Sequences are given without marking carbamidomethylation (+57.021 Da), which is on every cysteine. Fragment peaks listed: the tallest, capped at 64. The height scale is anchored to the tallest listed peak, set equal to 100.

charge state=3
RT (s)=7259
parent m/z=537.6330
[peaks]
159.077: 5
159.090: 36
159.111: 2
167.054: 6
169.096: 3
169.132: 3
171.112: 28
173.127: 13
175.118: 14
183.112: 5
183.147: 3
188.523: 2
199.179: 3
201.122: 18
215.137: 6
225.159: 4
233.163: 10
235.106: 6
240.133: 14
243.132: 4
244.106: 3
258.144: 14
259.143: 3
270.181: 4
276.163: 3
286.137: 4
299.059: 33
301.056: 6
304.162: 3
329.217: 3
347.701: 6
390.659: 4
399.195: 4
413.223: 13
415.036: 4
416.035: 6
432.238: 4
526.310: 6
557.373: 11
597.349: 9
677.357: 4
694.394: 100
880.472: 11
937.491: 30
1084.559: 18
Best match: GIVTGVFGWPAIHTR (very strong)
Modifications: none
Chemical formula: C76H115N21O18
Calculated mass: 1609.8729 Da
Bond coverage: 11 of 14
Measured neutral mass: 1609.877 Da
Residues whose order the peaks leave open: G1-I2, T4-V6
Assigned peaks:
159.077	internal-TG
159.090	imm(W)
169.096	internal-PA
171.112	b2
173.127	internal-VT-28
175.118	y1
183.112	internal-VT-18
201.122	internal-VT
240.133	internal-VTG-18
244.106	internal-GW
258.144	internal-VTG
270.181	b3
276.163	y2
304.162	internal-GVF
347.701	y6^2
413.223	y3
526.310	y4
597.349	y5
694.394	y6
880.472	y7
937.491	y8
1084.559	y9

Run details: The peptides result from digestion with trypsin. Source instrument: Q Exactive.